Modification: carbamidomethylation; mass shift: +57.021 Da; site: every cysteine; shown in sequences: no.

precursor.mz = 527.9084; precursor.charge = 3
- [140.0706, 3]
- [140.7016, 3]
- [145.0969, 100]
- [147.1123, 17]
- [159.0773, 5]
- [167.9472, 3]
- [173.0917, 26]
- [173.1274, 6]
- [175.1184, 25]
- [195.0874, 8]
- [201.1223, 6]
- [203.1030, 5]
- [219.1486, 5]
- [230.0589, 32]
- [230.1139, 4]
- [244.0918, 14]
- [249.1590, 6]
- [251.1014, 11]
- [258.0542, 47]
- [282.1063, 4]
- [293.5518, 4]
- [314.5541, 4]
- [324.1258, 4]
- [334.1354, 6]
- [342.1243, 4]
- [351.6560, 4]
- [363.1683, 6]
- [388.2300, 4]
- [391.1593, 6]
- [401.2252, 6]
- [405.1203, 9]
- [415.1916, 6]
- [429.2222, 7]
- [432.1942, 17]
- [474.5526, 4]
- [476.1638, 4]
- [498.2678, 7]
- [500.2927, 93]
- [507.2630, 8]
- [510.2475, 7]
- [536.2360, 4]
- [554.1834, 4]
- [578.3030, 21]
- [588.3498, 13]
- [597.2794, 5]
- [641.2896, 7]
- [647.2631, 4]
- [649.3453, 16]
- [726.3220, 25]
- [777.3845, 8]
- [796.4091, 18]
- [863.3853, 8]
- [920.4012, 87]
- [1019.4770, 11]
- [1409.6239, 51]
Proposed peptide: TAGADFVGHEMYQR
Reliability: 99%
Not ruled out: none
PTMs: none
Elemental formula: C68H100N20O22S
Theoretical neutral mass: 1580.7042 Da
Backbone bonds with an ion: 9 of 13
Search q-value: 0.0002
Peak labels: 145.0969 is a2+; 173.0917 is b2+; 175.1184 is y1+; 195.0874 is internal GH; 230.1139 is b3+; 244.0918 is internal GAD; 391.1593 is internal GADF; 432.1942 is y6++; 597.2794 is y4+; 641.2896 is y10++; 726.3220 is y5+; 863.3853 is y6+; 920.4012 is y7+; 1019.4770 is y8+; 1409.6239 is y12+

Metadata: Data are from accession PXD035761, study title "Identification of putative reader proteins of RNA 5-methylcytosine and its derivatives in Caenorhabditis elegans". Sample organism: Caenorhabditis elegans. The proteins had been digested by trypsin. MS instrument: Q Exactive. The peak lists were processed by MaxQuant, which moves fragments of known charge to their 1+ m/z.